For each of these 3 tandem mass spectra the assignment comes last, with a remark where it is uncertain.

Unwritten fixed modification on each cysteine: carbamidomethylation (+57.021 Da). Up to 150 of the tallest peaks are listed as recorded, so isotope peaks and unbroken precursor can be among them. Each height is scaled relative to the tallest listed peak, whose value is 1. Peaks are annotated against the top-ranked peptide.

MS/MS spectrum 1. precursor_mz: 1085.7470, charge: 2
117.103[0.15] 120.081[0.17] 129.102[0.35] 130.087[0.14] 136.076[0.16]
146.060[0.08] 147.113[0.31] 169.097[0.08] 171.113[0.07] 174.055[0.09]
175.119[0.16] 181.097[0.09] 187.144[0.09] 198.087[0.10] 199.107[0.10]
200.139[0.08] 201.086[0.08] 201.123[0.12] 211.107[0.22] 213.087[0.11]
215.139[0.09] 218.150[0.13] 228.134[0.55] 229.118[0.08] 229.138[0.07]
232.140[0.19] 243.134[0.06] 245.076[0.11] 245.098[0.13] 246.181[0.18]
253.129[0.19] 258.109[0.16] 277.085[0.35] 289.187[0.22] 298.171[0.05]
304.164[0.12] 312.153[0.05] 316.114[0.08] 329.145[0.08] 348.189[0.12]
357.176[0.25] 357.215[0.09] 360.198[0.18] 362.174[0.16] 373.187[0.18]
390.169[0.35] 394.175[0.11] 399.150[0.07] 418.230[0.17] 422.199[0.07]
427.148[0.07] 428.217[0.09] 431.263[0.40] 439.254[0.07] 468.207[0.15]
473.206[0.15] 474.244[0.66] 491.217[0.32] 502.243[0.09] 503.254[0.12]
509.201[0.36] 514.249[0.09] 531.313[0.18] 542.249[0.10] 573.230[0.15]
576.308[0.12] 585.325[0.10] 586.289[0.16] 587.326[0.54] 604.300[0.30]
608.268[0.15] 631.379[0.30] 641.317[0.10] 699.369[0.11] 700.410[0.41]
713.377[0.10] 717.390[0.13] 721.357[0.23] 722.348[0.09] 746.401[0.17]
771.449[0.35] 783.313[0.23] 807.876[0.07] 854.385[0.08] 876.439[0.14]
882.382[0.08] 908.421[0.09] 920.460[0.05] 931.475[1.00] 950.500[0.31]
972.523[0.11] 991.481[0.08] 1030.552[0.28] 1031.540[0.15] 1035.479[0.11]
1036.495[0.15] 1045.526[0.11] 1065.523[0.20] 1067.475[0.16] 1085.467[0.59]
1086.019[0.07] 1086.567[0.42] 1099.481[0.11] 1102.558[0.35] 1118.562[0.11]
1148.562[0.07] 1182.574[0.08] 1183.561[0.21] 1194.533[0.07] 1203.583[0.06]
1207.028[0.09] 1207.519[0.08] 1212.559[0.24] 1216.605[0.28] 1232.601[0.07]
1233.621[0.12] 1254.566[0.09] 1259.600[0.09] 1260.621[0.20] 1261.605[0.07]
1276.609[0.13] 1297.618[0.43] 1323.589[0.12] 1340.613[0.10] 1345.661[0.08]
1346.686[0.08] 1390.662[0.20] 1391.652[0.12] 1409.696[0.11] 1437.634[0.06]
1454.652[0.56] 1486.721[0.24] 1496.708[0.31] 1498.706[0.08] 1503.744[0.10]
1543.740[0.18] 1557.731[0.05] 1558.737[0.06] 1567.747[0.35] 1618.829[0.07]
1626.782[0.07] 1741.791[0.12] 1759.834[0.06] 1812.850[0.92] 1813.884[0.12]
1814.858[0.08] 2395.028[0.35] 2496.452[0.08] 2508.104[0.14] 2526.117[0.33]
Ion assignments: -
Ranked matches: no reliable match

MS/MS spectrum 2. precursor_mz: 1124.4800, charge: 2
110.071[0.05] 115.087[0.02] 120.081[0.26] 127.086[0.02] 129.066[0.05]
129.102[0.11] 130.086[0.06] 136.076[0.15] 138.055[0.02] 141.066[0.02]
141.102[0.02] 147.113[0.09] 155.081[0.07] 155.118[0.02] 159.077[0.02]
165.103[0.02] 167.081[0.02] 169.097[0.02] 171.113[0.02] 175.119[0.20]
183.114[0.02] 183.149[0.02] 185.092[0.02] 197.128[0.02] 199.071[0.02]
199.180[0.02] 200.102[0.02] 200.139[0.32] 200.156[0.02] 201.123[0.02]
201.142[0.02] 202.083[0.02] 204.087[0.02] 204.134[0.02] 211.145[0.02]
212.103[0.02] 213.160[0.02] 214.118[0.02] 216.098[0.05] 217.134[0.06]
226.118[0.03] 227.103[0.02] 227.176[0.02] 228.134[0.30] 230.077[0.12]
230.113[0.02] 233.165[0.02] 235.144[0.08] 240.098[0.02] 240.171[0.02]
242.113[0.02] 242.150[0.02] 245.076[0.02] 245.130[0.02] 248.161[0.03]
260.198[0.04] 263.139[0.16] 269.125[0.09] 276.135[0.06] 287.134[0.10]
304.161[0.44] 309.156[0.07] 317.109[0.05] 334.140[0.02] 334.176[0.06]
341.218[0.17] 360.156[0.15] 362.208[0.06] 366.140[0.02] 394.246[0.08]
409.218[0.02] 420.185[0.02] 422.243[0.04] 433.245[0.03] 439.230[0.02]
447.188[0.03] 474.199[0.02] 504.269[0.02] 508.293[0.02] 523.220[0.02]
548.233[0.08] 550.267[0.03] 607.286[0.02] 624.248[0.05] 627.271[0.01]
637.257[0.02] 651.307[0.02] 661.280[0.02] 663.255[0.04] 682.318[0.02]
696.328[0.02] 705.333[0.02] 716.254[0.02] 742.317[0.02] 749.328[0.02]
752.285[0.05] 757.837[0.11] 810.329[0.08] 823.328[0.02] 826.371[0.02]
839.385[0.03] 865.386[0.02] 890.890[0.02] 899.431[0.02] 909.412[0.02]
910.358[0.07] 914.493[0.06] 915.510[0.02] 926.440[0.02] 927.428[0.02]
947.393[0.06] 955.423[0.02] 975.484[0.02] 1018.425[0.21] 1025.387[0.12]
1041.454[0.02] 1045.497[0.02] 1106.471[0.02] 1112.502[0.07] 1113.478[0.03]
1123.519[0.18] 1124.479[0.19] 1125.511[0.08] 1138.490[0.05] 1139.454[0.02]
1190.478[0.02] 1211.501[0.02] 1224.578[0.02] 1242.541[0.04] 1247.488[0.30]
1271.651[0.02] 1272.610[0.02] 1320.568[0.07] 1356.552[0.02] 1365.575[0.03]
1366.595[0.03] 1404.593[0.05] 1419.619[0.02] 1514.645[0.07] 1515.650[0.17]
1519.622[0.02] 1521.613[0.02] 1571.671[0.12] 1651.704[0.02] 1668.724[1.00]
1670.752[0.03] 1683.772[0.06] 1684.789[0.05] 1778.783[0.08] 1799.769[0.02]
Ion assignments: -
Ranked matches: unassigned

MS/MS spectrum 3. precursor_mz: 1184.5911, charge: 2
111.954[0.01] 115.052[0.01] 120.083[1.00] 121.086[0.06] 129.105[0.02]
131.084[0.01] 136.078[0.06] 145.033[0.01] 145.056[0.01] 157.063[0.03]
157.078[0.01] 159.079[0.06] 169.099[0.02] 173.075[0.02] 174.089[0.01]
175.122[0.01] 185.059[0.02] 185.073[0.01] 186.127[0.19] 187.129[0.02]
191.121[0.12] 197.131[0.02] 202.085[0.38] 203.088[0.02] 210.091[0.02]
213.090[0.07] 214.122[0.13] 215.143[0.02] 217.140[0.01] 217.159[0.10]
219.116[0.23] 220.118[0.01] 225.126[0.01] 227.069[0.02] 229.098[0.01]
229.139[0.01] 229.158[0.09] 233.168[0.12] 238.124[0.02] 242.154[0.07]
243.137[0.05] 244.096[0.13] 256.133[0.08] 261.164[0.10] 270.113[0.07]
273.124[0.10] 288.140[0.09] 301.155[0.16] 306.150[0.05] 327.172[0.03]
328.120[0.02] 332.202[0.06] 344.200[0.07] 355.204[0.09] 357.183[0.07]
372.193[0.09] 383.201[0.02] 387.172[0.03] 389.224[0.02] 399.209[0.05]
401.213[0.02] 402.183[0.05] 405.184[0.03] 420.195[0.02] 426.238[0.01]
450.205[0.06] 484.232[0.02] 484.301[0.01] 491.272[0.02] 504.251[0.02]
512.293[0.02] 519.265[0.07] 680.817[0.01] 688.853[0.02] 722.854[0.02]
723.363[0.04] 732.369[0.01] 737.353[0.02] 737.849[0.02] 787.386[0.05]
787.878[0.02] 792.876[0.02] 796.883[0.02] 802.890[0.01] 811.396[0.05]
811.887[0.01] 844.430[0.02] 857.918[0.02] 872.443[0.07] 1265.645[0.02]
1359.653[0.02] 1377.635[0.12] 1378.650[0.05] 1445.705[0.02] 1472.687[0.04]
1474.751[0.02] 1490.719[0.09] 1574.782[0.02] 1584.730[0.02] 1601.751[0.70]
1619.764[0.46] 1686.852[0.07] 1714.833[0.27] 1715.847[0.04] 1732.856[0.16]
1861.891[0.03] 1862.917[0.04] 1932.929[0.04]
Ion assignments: -
Ranked matches: unassigned

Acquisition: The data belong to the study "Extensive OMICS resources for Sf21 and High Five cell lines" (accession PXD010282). Species listed for the study: Spodoptera frugiperda and Trichoplusia ni. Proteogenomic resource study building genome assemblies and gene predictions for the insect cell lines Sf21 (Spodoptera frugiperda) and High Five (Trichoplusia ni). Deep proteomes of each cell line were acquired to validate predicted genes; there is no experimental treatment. Cleaved with trypsin. Note that fragments of known charge are reported as if singly charged.